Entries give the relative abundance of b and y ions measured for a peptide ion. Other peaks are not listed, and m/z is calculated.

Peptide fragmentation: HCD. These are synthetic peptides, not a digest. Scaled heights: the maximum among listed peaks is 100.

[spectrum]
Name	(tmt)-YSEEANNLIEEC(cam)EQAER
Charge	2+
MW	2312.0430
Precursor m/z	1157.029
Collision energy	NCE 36
No.	Product m/z	Relative intensity	Annotation
1	175.119	90.9	y1
2	304.162	9.1	y2
3	375.199	9.1	y3
4	393.234	100.0	b1
5	480.266	45.5	b2
6	503.257	54.5	y4
7	609.308	90.9	b3
8	632.300	9.1	y5
9	738.351	100.0	b4
10	792.331	54.5	y6
11	809.388	45.5	b5
12	921.373	63.6	y7
13	923.431	63.6	b6
14	1037.474	100.0	b7
15	1050.416	63.6	y8
16	1150.558	72.7	b8
17	1163.500	36.4	y9
18	1263.642	36.4	b9
19	1276.584	27.3	y10
20	1390.627	27.3	y11
21	1392.684	27.3	b10
22	1575.707	45.5	y13
23	1704.749	18.2	y14
24	1920.824	18.2	y16

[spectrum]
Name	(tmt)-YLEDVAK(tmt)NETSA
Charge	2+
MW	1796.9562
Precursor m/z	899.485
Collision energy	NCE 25
No.	Product m/z	Relative intensity	Annotation
1	393.234	36.0	b1
2	506.318	26.0	b2
3	521.220	4.0	y5
4	635.360	29.0	b3
5	639.379	47.0	b7^2
6	696.400	28.0	b8^2
7	750.387	86.0	b4
8	760.922	100.0	b9^2
9	811.445	85.0	b10^2
10	849.456	29.0	b5
11	854.962	70.0	b11^2
12	878.478	22.0	y6
13	920.493	16.0	b6
14	949.515	29.0	y7
15	1048.584	58.0	y8
16	1163.611	19.0	y9
17	1277.751	3.0	b7
18	1292.653	15.0	y10
19	1405.737	15.0	y11

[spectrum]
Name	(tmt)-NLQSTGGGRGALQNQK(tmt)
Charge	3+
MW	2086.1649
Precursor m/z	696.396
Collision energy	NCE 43
No.	Product m/z	Relative intensity	Annotation
1	344.213	100.0	b1
2	376.276	48.0	y1
3	457.297	41.0	b2
4	504.334	22.0	y2
5	550.804	9.0	b9^2
6	579.315	2.0	b10^2
7	585.356	41.0	b3
8	614.833	4.0	b11^2
9	618.377	33.0	y3
10	629.365	4.0	y10^2
11	657.876	9.0	y11^2
12	671.375	3.0	b12^2
13	672.388	17.0	b4
14	708.399	7.0	y12^2
15	735.405	5.0	b13^2
16	746.436	19.0	y4
17	751.915	17.0	y13^2
18	773.435	11.0	b5
19	792.426	6.0	b14^2
20	815.945	12.0	y14^2
21	830.457	11.0	b6
22	856.456	4.0	b15^2
23	859.520	10.0	y5
24	872.487	13.0	y15^2
25	887.478	7.0	b7
26	944.500	9.0	b8
27	987.578	11.0	y7
28	1157.622	2.0	b10
29	1314.744	2.0	y11

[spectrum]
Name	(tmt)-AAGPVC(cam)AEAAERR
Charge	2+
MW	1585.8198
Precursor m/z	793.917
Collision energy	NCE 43
No.	Product m/z	Relative intensity	Annotation
1	175.119	100.0	y1
2	301.207	60.0	b1
3	331.220	9.0	y2
4	372.244	38.0	b2
5	429.266	29.0	b3
6	526.319	5.0	b4
7	602.337	8.0	y5
8	608.299	3.0	y11^2
9	625.387	18.0	b5
10	643.817	3.0	y12^2
11	706.861	2.0	b12^2
12	856.455	8.0	b7
13	962.447	2.0	y8
14	985.497	15.0	b8
15	1056.535	9.0	b9
16	1127.572	4.0	b10
17	1256.614	6.0	b11
18	1412.715	6.0	b12

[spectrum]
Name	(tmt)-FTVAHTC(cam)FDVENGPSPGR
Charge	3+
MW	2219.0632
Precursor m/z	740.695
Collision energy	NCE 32
No.	Product m/z	Relative intensity	Annotation
1	175.119	16.0	y1
2	329.193	24.0	y3
3	377.239	7.0	b1
4	393.229	47.0	b5^2
5	443.753	39.0	b6^2
6	478.286	7.0	b2
7	513.278	16.0	y5
8	523.768	33.0	b7^2
9	570.299	28.0	y6
10	577.355	27.0	b3
11	597.302	13.0	b8^2
12	648.392	89.0	b4
13	654.816	100.0	b9^2
14	684.342	41.0	y7
15	704.350	17.0	b10^2
16	768.871	19.0	b11^2
17	785.451	20.0	b5
18	813.385	40.0	y8
19	854.404	5.0	b13^2
20	886.498	8.0	b6
21	912.453	29.0	y9
22	1027.480	26.0	y10
23	1174.549	22.0	y11
24	1334.579	15.0	y12
25	1435.627	10.0	y13

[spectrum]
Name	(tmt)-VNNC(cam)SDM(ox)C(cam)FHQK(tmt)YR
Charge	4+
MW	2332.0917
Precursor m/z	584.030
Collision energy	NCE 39
No.	Product m/z	Relative intensity	Annotation
1	175.119	54.0	y1
2	320.857	6.0	y5^3
3	329.239	59.0	b1
4	338.182	7.0	y2
5	348.224	10.0	y3^2
6	412.253	30.0	y4^2
7	423.224	5.0	y7^3
8	443.282	100.0	b2
9	472.236	9.0	y8^3
10	480.782	65.0	y5^2
11	554.317	52.0	y6^2
12	557.324	86.0	b3
13	634.332	64.0	y7^2
14	707.850	20.0	y8^2
15	717.355	15.0	b4
16	765.363	34.0	y9^2
17	808.879	22.0	y10^2
18	823.499	6.0	y4
19	919.414	14.0	b6

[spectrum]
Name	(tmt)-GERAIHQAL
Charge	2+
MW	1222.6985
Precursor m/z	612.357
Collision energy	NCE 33
No.	Product m/z	Relative intensity	Annotation
1	132.102	4.0	y1
2	331.198	5.0	y3
3	416.234	5.0	b2
4	447.261	44.0	b6^2
5	468.257	10.0	y4
6	469.264	3.0	y8^2
7	511.291	100.0	b7^2
8	546.809	69.0	b8^2
9	572.335	4.0	b3
10	756.457	8.0	b5
11	808.479	3.0	y7
12	893.515	18.0	b6